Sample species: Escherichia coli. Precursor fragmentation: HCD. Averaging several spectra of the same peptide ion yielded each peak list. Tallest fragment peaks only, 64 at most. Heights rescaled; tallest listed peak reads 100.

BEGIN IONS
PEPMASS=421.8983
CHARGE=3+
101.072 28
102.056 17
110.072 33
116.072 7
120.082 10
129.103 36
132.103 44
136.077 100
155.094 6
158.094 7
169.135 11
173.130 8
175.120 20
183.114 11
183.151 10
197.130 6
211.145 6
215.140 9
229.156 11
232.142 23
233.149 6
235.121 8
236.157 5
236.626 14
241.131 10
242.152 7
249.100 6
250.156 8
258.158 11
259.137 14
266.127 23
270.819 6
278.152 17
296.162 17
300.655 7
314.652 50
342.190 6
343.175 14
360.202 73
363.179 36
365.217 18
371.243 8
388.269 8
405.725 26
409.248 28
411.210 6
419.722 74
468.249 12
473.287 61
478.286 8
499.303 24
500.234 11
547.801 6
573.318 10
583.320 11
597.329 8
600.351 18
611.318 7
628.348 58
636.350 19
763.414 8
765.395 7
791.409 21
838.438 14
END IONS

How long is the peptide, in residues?
Its length is 10 residues.

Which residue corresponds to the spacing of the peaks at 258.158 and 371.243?
The residue matching the gap of 113.085 is leucine or isoleucine (L/I), residue mass 113.084.

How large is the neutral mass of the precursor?
1262.673 Da [(m/z − 1.00728) × 3].

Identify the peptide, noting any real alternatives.
1) TRLQEYLQGR [near certain]

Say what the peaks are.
{"136.077": "imm. Y", "360.202": "y3", "473.287": "y4", "628.348": "b5", "101.072": "imm. Q", "499.303": "b4", "232.142": "y2", "791.409": "b6", "175.120": "y1", "636.350": "y5", "600.351": "a5", "102.056": "imm. E", "343.175": "y3-NH3", "258.158": "b2", "241.131": "b2-NH3", "371.243": "b3", "763.414": "a6", "250.156": "b4++", "158.094": "y1-NH3", "611.318": "b5-NH3", "765.395": "y6", "342.190": "y3-H2O", "233.149": "y2 13C"}

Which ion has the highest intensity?
Peak m/z 136.077 -> imm. Y: the immonium ion of tyrosine.

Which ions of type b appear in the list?
b2, b3, b4, b5 and b6.

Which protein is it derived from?
Ribonuclease 3 (rnc, P0A7Y0), residues 158 to 167.

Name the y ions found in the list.
y1, y2, y3, y4, y5 and y6.